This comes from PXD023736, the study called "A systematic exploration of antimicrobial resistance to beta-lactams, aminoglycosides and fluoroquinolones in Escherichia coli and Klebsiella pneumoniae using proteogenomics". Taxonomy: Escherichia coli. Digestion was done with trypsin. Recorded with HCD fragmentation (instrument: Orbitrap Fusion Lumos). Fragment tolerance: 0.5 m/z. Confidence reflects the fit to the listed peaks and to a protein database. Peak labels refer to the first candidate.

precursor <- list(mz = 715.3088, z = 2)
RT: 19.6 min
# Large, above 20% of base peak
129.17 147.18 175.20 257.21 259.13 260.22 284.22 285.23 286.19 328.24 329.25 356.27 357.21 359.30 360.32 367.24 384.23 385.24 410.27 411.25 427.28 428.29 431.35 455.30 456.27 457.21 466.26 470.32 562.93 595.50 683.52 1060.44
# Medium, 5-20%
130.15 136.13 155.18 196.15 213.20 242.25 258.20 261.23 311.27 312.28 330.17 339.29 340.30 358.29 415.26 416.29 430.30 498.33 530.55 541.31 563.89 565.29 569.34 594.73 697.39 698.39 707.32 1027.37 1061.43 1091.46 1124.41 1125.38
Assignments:
175.20 → y(1) +R
466.26 → y(4) +M[Oxidation]SG
1091.46 → y(9)
594.73 → y(10) 2+ +P
129.17 → b(2) +GA
242.25 → b(3) +L
339.29 → b(4) +P
311.27 → a(4)
136.13 → imm(Y)
Top candidate: GALPGEEM[Oxidation]YM[Oxidation]SGR
Confidence: probable
Mods: oxidation on M8 and oxidation on M10
Elemental formula: C58H92N16O22S2
Error: +1.2 ppm
Intensity explained: 10%
Protein: Putative oxidoreductase YgfK (ygfK, Q8XD75)
Observed mass: 1428.603 Da
Stretches of unproven order: G1-A2, G5-Y9, M10-G12